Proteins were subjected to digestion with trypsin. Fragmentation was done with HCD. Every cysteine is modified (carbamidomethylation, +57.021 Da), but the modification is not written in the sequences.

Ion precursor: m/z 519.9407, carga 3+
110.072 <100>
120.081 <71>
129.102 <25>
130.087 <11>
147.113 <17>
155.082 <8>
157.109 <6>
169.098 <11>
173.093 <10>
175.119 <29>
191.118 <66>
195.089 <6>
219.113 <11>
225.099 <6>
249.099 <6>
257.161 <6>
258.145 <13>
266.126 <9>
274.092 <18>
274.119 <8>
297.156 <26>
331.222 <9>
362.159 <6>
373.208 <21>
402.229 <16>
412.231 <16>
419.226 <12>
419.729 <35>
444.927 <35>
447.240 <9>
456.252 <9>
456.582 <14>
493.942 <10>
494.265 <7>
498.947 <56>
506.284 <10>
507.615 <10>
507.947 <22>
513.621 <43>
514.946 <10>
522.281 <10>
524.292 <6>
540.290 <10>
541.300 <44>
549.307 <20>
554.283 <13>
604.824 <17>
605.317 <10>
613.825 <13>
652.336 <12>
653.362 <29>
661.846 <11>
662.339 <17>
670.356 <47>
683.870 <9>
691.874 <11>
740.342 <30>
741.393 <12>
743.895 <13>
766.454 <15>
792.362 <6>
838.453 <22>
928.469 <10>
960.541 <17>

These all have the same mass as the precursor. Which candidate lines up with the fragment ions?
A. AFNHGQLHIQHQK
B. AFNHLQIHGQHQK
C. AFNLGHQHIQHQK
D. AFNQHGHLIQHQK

D
Matched fragment ions of the b and y series: 7 for A, 6 for B, 7 for C and 10 for D.

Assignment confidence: 0.99
What each peak is: 110.072 -> Imm-H; 120.081 -> Imm-F; 129.102 -> y1-H2O; 130.087 -> y1-NH3; 147.113 -> y1; 191.118 -> a2; 195.089 -> HG internal; 219.113 -> b2; 257.161 -> y2-H2O; 258.145 -> y2-NH3; 266.126 -> QH internal; 412.231 -> y3; 447.240 -> y11(3+); 522.281 -> y4-H2O; 540.290 -> y4; 549.307 -> y9(2+); 604.824 -> y10-NH3(2+); 661.846 -> y11-NH3(2+); 670.356 -> y11(2+); 743.895 -> y12(2+); 766.454 -> y6; 792.362 -> b7; 960.541 -> y8